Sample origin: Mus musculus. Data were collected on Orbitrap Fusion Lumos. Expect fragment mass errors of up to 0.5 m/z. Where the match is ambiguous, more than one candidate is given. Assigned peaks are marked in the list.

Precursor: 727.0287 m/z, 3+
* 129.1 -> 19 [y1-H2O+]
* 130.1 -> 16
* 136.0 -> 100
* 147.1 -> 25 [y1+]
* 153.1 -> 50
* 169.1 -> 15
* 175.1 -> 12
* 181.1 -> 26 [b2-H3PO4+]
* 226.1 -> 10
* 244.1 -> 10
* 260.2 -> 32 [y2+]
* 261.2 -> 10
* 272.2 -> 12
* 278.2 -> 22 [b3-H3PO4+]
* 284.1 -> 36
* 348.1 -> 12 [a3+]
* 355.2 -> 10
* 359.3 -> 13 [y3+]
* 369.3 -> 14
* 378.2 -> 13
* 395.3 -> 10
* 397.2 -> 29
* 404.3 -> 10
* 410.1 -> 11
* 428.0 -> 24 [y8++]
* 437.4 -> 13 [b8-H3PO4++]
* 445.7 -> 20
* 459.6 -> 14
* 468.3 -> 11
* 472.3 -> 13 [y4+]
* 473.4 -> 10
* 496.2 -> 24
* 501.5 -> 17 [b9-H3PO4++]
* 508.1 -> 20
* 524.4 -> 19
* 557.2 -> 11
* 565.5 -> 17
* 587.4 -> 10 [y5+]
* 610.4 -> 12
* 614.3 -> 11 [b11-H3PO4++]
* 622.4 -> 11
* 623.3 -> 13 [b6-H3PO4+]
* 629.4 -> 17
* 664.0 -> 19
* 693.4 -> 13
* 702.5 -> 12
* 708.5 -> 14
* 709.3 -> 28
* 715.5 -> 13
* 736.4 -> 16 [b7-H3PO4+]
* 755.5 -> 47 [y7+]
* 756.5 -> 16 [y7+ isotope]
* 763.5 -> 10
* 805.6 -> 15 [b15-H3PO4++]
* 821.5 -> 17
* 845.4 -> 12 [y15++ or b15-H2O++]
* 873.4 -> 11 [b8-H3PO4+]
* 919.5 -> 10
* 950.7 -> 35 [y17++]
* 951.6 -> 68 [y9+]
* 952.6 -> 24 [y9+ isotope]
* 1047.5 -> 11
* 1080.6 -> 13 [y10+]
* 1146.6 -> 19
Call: T[+79.9663]PPDTELHQEPVPADLVLK, probability 0.99
Modified residues: phosphorylation on T1
Chemical formula: C94H152N23O34P
Precursor error: +1.5 ppm
Share of listed intensity explained: 41%
Bond coverage: 10 of 18
From protein: FYVE and coiled-coil domain-containing protein 1 (Fyco1, Q8VDC1)
Residues: 372-390
Measured neutral mass: 2178.064 Da
Stretches of unproven order: T1-P2, P3-Q9, P13-A14